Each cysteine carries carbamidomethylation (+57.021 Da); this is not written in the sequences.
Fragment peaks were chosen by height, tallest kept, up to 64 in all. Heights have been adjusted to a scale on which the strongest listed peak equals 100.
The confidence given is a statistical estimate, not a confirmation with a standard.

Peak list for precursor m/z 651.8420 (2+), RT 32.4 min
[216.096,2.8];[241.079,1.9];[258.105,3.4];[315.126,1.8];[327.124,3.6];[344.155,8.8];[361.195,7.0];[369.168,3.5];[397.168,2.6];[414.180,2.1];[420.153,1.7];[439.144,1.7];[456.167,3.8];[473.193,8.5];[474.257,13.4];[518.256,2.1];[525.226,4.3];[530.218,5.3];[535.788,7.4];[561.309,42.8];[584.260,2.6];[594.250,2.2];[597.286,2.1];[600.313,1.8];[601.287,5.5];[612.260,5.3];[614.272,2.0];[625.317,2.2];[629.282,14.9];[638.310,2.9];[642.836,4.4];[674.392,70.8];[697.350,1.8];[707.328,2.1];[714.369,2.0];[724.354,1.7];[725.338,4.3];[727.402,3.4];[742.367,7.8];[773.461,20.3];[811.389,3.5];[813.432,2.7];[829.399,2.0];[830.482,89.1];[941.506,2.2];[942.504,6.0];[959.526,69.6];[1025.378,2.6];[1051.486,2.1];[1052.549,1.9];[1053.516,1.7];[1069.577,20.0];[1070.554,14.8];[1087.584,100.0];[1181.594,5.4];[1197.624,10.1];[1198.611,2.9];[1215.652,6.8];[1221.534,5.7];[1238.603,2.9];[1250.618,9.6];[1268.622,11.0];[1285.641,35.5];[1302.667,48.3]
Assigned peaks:
- 1087.584: y(9)
- 830.482: y(7)
- 674.392: y(5)
- 959.526: y(8)
- 1302.667: prec
- 561.309: y(4)
- 773.461: y(6)
- 1069.577: y(9)-H2O
- 629.282: b(6)
- 1070.554: y(9)-NH3
- 1197.624: y(10)-H2O
- 344.155: b(3)
- 473.193: b(4)
- 742.367: b(7)
- 535.788: y(9)-NH3++
- 361.195: y(2)
- 1215.652: y(10)
- 942.504: y(8)-NH3
- 601.287: a(6)
- 612.260: b(6)-NH3
- 530.218: b(5)
- 642.836: prec-H2O++
- 725.338: b(7)-NH3
- 456.167: b(4)-NH3
- 327.124: b(3)-NH3
- 811.389: b(8)-H2O
- 258.105: internal-QE
- 1198.611: y(10)-NH3
- 216.096: b(2)
- 941.506: y(8)-H2O
- 714.369: a(7)
- 829.399: b(8)
- 315.126: internal-QEG
- 724.354: b(7)-H2O
Peptide call: SQQEGVLSLWR, almost certain
Calculated mass: 1301.6728 Da; Explained intensity: 82%; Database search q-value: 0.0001; Species: Periconia digitata; Neutral mass: 1301.669 Da; Specificity: one end was not made by the enzyme

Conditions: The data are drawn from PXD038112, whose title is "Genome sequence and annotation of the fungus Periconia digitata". The biological material was derived from Periconia digitata. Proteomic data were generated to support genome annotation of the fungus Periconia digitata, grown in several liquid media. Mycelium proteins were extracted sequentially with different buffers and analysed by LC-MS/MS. Sample conditions: strain: Y3 (CNCM I-4278); material: mycelium. Proteolysis: trypsin. Acquisition instrument: timsTOF Pro.